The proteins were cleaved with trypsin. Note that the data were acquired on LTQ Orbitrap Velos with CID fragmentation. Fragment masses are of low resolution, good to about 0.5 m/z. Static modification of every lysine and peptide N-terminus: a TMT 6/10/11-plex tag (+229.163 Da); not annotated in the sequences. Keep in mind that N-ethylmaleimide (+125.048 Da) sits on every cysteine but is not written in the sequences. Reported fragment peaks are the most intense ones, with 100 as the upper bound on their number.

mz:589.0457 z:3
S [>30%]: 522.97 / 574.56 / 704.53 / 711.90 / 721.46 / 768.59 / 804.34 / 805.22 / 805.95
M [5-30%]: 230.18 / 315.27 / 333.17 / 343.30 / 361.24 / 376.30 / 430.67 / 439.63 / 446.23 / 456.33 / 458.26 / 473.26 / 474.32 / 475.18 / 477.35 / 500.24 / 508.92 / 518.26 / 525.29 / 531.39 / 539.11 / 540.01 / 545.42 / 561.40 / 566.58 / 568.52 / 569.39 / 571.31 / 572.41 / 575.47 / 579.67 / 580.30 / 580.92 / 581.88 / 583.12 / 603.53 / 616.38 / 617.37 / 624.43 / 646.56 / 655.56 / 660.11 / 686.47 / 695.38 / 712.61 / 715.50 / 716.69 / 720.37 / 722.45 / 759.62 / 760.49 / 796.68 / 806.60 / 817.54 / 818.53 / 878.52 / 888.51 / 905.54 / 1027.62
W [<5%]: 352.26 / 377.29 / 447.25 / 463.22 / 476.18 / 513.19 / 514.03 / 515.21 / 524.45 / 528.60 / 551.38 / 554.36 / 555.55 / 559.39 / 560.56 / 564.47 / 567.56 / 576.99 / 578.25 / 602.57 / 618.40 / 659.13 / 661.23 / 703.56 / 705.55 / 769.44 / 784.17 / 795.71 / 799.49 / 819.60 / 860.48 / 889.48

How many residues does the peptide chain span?
Peptide length = 11 residues.

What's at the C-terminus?
Lysine, symbol K.

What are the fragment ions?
[(315.27, "a1+"), (343.30, "b1+"), (376.30, "y1+"), (377.29, "y1+ M+1"), (456.33, "b2+"), (477.35, "y2+"), (522.97, "b7++"), (531.39, "y7++"), (571.31, "b8++"), (581.88, "y8++"), (583.12, "prec-H2O+++"), (603.53, "b3+"), (624.43, "y3+"), (655.56, "y9++"), (686.47, "b4-H2O+ or b10-H2O++"), (695.38, "b10++"), (704.53, "b4+"), (705.55, "b4+ M+1"), (711.90, "y10++"), (721.46, "y4+"), (722.45, "y4+ M+1"), (817.54, "b5+"), (818.53, "b5+ M+1"), (888.51, "b6+"), (889.48, "b6+ M+1")]

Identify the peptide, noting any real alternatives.
- LLFTLARPFTK (prob. 0.99)

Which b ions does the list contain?
b1, b2, b3, b4, b5, b6, b7, b8 and b10.

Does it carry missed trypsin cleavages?
No site was missed.